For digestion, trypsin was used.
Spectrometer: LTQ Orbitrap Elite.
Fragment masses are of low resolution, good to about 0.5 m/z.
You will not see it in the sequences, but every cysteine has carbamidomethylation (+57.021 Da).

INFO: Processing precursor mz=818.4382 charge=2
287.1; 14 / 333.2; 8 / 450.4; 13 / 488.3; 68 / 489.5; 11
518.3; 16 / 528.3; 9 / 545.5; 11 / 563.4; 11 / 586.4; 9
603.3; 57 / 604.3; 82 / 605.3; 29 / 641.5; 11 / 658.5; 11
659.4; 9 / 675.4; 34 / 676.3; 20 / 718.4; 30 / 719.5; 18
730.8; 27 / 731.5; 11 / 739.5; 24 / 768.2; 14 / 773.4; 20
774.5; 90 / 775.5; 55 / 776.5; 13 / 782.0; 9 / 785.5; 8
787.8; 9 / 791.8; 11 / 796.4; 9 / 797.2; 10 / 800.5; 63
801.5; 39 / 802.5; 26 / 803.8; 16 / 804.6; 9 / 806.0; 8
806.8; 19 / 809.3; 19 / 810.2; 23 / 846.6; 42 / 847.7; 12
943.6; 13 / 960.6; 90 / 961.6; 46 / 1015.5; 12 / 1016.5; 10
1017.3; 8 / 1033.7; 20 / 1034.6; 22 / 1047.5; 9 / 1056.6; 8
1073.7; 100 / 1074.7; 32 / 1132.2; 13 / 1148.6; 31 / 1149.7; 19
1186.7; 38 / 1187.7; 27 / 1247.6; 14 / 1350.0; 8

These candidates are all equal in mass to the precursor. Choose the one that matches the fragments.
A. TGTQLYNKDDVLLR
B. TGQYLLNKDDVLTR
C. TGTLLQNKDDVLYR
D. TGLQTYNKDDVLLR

Answer: B, TGQYLLNKDDVLTR. b and y ions matched to peaks: 4 for A, 19 for B, 3 for C and 4 for D.

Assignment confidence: 0.99
Labelled peaks:
488.3  y4
603.3  y5
718.4  y6
846.6  y7
960.6  y8
1073.7  y9
1186.7  y10
1350.0  y11
675.4  y11++
739.5  y12++
768.2  y13++
287.1  b3
450.4  b4
563.4  b5
1033.7  b9
1148.6  b10
1247.6  b11
586.4  y5-NH3
1056.6  y9-NH3
658.5  b6-H2O
773.4  b7-NH3
1015.5  b9-H2O
809.3  precursor-H2O++
489.5  y4 13C
719.5  y6 13C
847.7  y7 13C
961.6  y8 13C
1074.7  y9 13C
1149.7  b10 13C
1187.7  y10 13C